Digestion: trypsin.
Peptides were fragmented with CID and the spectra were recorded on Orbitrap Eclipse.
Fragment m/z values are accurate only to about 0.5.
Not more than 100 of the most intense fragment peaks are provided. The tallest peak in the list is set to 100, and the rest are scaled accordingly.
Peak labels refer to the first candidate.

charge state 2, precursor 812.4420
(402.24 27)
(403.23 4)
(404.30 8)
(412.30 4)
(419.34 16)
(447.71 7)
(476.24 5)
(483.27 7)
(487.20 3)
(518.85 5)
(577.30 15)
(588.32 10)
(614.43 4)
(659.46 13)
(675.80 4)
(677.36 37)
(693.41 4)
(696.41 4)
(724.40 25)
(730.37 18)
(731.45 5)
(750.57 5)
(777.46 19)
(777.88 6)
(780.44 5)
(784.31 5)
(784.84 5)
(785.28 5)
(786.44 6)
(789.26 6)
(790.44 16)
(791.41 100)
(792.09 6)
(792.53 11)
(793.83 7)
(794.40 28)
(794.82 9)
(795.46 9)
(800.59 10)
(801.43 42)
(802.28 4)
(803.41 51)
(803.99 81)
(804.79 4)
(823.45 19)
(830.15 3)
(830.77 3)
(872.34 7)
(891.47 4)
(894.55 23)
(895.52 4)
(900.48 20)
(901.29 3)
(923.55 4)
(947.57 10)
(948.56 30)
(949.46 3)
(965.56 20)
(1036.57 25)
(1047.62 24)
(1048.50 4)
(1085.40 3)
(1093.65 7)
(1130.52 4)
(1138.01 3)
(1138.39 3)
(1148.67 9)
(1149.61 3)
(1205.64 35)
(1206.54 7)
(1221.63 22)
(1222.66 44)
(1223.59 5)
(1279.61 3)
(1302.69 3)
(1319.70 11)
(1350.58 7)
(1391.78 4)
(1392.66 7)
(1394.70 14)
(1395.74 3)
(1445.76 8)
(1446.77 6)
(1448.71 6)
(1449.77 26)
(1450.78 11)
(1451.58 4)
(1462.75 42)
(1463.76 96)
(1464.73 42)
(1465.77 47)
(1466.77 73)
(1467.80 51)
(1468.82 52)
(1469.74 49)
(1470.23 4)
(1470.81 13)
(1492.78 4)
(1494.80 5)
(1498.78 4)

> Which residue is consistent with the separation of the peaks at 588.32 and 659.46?
The residue mass of alanine (A) is 71.04, which matches the gap of 71.14.

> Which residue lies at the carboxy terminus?
Arginine, R.

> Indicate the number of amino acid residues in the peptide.
14 residues in total.

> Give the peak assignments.
402.24 is y4, 403.23 is y4 13C, 419.34 is b1, 476.24 is b2, 577.30 is b3, 588.32 is y6, 659.46 is y7, 696.41 is a4, 724.40 is b4, 730.37 is y8, 731.45 is y8 13C, 784.31 is y9-NH3, 801.43 is y9, 802.28 is y9 13C, 803.41 is parent-H2O^2, 823.45 is b5, 894.55 is b6, 895.52 is b6 13C, 900.48 is y10, 901.29 is y10 13C, 947.57 is b7-H2O, 948.56 is b7-NH3, 949.46 is b7-NH3 13C, 965.56 is b7, 1036.57 is b8, 1047.62 is y11, 1048.50 is y11 13C, 1093.65 is b9, 1130.52 is y12-H2O, 1148.67 is y12, 1149.61 is y12 13C, 1205.64 is y13, 1206.54 is y13 13C, 1222.66 is b10, 1223.59 is b10 13C, 1279.61 is b11, 1449.77 is b13, 1450.78 is b13 13C

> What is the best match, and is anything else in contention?
- (tmtpro)-NGTFVAAAGEGAVR 0.99

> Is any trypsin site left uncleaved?
None present.

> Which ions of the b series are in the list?
b1, b2, b3, b4, b5, b6, b7, b8, b9, b10, b11 and b13.

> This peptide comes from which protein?
Transcriptional regulator, GntR family (KY5_1603c, A0A291Q4H2), residues 74 to 87.

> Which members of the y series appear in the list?
y4, y6, y7, y8, y9, y10, y11, y12 and y13.